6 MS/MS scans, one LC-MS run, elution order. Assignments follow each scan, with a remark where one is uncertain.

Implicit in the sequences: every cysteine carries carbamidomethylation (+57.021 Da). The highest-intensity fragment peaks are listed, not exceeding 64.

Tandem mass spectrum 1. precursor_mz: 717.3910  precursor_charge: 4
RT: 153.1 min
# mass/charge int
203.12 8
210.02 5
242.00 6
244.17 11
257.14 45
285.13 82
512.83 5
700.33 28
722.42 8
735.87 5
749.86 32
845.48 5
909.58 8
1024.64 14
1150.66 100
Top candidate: MVKGEKPDVDADNVIQTPVELITKKP as its M+2 isotope 0.60; alternatively anything else 0.40
Fragment annotation:
| m/z | ion |
|---|---|
| 203.12 | a2 |
| 244.17 | y2 |
| 512.83 | y9^2 |
| 700.33 | b13^2 |
| 749.86 | b14^2 |
| 909.58 | y8-H2O |
| 1024.64 | y9 |

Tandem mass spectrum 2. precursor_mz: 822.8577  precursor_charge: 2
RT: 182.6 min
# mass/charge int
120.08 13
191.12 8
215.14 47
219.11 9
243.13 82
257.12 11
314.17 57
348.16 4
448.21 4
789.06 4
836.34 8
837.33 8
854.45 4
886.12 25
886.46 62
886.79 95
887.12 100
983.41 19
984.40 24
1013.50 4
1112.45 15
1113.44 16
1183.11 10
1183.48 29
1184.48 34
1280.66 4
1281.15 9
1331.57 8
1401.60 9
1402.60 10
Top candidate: LEAFAEFMEEN[Deamidated]GEK 0.90
Calculated monoisotopic mass: 1643.7025 Da
Share of listed intensity explained: 44%
Residues whose order the peaks leave open: L1-E2, M8-E10, N11-K14
Fragment annotation:
| m/z | ion |
|---|---|
| 120.08 | Imm-F |
| 191.12 | AF-CO internal |
| 215.14 | a2 |
| 219.11 | AF internal |
| 243.13 | b2 |
| 314.17 | b3 |
| 348.16 | EAF internal |
| 448.21 | y4 |
| 837.33 | y7 |
| 984.40 | y8 |
| 1113.44 | y9 |
| 1184.48 | y10 |
| 1331.57 | y11 |
| 1402.60 | y12 |

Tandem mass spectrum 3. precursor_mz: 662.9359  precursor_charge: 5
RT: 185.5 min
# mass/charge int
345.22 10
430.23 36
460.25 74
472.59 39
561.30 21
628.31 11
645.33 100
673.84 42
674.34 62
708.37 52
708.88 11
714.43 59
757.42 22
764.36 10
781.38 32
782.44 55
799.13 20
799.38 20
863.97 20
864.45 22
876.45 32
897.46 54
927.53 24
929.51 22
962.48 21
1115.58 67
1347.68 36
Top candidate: SM[Oxidation]VEWHGIPFFHVPVDPKDKAPAFAEVSR as its M+1 isotope 0.60; alternatively anything else 0.40
Fragment annotation:
| m/z | ion |
|---|---|
| 472.59 | y13^3 |
| 561.30 | y5 |
| 645.33 | y28^5 |
| 708.37 | y6 |
| 863.97 | y16^2 |
| 876.45 | y8 |

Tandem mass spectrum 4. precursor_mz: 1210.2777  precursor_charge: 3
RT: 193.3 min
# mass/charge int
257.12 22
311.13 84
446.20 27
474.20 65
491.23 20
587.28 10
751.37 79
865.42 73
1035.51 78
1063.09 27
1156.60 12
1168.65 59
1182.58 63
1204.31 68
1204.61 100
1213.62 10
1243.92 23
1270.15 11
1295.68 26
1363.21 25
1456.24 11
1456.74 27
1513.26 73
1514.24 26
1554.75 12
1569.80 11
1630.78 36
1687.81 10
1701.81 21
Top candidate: QQAYINGEWLDADN[Deamidated]GQTIKVTNPATGEVIGTVPK 0.65; alternatively QQAYINGEWLDADNGQTIKVTN[Deamidated]PATGEVIGTVPK 0.10; alternatively QQAYINGEWLDADNGQ[Deamidated]TIKVTNPATGEVIGTVPK 0.05; alternatively anything else 0.20
Localization is not certain.
Fragment annotation, taking the likeliest candidate:
| m/z | ion |
|---|---|
| 257.12 | b2 |
| 311.13 | b3-NH3 |
| 474.20 | b4-NH3 |
| 491.23 | b4 |
| 587.28 | b5-NH3 |
| 1063.09 | y21^2 |
| 1168.65 | y12 |
| 1204.61 | precursor-NH3^3 |
| 1213.62 | y24^2 |
| 1363.21 | y26^2 |
| 1456.24 | y28^2 |
| 1456.74 | y28^2 M+1 |
| 1513.26 | y29^2 |
| 1569.80 | y30^2 |

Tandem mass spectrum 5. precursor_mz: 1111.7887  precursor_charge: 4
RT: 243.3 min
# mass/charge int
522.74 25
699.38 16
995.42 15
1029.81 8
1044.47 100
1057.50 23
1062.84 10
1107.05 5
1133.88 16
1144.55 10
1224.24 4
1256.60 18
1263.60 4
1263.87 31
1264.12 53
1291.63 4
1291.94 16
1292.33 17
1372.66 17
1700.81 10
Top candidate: RGACNYLCKPADADDVLAALLSEHTDLDTLVPENPMSVDR as its M+2 isotope 0.60; alternatively anything else 0.40
Fragment annotation:
| m/z | ion |
|---|---|
| 522.74 | y9^2 |
| 995.42 | b8 |
| 1044.47 | y9 |
| 1062.84 | b29^3 |
| 1144.55 | b21^2 |
| 1700.81 | y15 |

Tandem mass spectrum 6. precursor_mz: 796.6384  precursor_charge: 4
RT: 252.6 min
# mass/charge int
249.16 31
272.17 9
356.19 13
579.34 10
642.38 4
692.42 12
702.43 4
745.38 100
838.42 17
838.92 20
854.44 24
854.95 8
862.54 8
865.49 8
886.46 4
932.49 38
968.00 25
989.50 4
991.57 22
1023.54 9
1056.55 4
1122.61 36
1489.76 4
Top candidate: KDLTALMTDSQDWWPADFGHYGPLFIR as its M+3 isotope 0.60; alternatively anything else 0.40
Fragment annotation:
| m/z | ion |
|---|---|
| 642.38 | b6 |
| 702.43 | y6 |
| 745.38 | y13^2 |
| 838.42 | y14^2 |
| 838.92 | y14^2 M+1 |
| 865.49 | y7 |
| 989.50 | b9 |
| 1489.76 | y13 |

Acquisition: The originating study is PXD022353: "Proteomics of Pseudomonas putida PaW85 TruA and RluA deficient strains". The sample was prepared from Pseudomonas putida KT2440. Experimental condition: strain: PaW85 (KT2440 isogenic); material: whole cells; genotype: truA deletion; medium: M9 glucose + casamino acids; time: mid-log phase. The enzyme used for digestion was trypsin. Run on LTQ Orbitrap XL.